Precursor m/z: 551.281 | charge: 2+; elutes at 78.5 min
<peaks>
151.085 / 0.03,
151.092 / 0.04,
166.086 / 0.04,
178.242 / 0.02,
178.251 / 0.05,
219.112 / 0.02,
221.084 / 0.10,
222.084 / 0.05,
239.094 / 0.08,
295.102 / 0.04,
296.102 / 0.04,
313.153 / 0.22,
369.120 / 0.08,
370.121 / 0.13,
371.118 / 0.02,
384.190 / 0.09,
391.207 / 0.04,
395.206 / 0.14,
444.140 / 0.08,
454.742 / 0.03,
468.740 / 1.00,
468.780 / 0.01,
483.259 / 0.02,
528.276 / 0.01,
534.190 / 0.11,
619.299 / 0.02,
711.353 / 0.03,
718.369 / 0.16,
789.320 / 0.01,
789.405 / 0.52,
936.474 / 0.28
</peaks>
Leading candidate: RYAPMVAFF
Estimated confidence: almost certain
Modified residues: none
Bond coverage: 5 of 8
From protein: Multimerin-1 (MMRN1, Q13201)
Protein positions: 1096-1104
Protein's organism: Homo sapiens
Peaks accounted for: 468.740 = b8^2+, 789.405 = b7, 936.474 = b8, 313.153 = y2, 718.369 = b6, 395.206 = b7^2+, 384.190 = y3, 391.207 = b3, 166.086 = y1, 711.353 = y6, 219.112 = int(AF), 483.259 = y4, 619.299 = b5

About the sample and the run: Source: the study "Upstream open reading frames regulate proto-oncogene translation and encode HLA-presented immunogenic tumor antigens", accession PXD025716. The analysed material came from Homo sapiens. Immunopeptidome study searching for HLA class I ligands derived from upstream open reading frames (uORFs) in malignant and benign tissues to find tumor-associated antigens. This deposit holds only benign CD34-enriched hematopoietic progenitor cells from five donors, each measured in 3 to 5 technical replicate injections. Recorded for this sample: material: CD34-enriched hematopoietic progenitor cells from mobilized blood; clinical group: benign (no hematological malignancy); extract: HLA class I peptides (W6/32 immunoaffinity); method: nano-LC-MS/MS, Orbitrap Fusion Lumos, CID, positive. These peptides were analyzed without prior protease digestion. How were the ions fragmented? By CID.